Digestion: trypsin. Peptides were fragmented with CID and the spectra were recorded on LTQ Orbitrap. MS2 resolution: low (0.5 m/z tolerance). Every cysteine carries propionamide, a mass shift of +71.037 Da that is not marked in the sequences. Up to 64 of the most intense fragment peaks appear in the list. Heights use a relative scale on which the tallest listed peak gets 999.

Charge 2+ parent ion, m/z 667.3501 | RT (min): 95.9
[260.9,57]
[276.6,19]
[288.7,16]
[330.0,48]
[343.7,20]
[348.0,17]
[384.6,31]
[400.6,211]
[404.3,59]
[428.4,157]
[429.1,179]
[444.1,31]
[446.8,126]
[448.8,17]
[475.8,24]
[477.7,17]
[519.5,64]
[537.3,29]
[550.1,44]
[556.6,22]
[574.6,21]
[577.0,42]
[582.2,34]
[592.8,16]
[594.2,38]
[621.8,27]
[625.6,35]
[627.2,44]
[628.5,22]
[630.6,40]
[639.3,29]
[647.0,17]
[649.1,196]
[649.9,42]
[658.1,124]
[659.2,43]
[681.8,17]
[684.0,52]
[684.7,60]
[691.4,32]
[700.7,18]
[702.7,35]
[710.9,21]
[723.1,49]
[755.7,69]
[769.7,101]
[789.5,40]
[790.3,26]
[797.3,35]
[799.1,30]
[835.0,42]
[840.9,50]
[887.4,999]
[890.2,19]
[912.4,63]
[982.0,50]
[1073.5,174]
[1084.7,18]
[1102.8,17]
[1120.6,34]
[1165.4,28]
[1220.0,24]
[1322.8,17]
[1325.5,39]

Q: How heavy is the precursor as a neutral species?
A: The m/z less the proton mass (1.00728), all multiplied by 2, is 1332.686 Da.

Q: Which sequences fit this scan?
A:
#1 IFSVPVGDGVMGR: 99%

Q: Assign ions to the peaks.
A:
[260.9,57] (n/a)
[276.6,19] (n/a)
[288.7,16] (n/a)
[330.0,48] (n/a)
[343.7,20] (n/a)
[348.0,17] (n/a)
[384.6,31] (n/a)
[400.6,211] (n/a)
[404.3,59] (n/a)
[428.4,157] (n/a)
[429.1,179] (b4-H2O)
[444.1,31] (n/a)
[446.8,126] (n/a)
[448.8,17] (n/a)
[475.8,24] (n/a)
[477.7,17] (n/a)
[519.5,64] (n/a)
[537.3,29] (y11++)
[550.1,44] (n/a)
[556.6,22] (n/a)
[574.6,21] (n/a)
[577.0,42] (n/a)
[582.2,34] (n/a)
[592.8,16] (n/a)
[594.2,38] (n/a)
[621.8,27] (n/a)
[625.6,35] (n/a)
[627.2,44] (n/a)
[628.5,22] (n/a)
[630.6,40] (n/a)
[639.3,29] (n/a)
[647.0,17] (n/a)
[649.1,196] (n/a)
[649.9,42] (n/a)
[658.1,124] (precursor-H2O++)
[659.2,43] (n/a)
[681.8,17] (n/a)
[684.0,52] (n/a)
[684.7,60] (n/a)
[691.4,32] (y7)
[700.7,18] (n/a)
[702.7,35] (n/a)
[710.9,21] (n/a)
[723.1,49] (n/a)
[755.7,69] (n/a)
[769.7,101] (n/a)
[789.5,40] (n/a)
[790.3,26] (n/a)
[797.3,35] (b8-H2O)
[799.1,30] (n/a)
[835.0,42] (n/a)
[840.9,50] (n/a)
[887.4,999] (y9)
[890.2,19] (n/a)
[912.4,63] (n/a)
[982.0,50] (n/a)
[1073.5,174] (y11)
[1084.7,18] (n/a)
[1102.8,17] (n/a)
[1120.6,34] (n/a)
[1165.4,28] (n/a)
[1220.0,24] (n/a)
[1322.8,17] (n/a)
[1325.5,39] (n/a)

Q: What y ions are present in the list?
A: y7, y9 and y11.

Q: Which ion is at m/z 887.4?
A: The peak at m/z 887.4 belongs to y9, i.e. the last 9 residues (PVGDGVMGR), charge 1+.

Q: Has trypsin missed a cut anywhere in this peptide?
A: It has none.